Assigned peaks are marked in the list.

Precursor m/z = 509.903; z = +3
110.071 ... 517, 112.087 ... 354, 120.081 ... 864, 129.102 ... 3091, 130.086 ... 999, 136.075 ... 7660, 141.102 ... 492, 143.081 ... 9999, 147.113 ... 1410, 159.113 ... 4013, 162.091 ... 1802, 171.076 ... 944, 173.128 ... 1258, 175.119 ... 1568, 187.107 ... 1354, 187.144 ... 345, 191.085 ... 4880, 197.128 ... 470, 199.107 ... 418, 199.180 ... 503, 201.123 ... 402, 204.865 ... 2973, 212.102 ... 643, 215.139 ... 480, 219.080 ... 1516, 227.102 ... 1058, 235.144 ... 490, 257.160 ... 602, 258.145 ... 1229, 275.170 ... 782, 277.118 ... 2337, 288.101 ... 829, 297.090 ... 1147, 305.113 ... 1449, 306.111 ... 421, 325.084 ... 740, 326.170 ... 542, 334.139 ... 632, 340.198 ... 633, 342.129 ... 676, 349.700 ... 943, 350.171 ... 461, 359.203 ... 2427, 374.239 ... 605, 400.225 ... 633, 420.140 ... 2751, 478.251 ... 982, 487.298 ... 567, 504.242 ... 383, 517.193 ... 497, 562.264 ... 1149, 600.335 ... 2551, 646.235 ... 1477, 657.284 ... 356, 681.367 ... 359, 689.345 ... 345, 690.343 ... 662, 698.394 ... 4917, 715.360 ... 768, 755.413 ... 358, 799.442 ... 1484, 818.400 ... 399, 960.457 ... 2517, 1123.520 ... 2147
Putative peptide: none found
Measured neutral mass: 1526.687 Da

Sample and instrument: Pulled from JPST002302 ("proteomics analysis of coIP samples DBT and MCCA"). Material from Mus musculus was analysed. The sample: genotype: wild type; treatment: IgG control pull-down. Enzyme: trypsin. The instrument was Q Exactive, and the fragmentation method was HCD.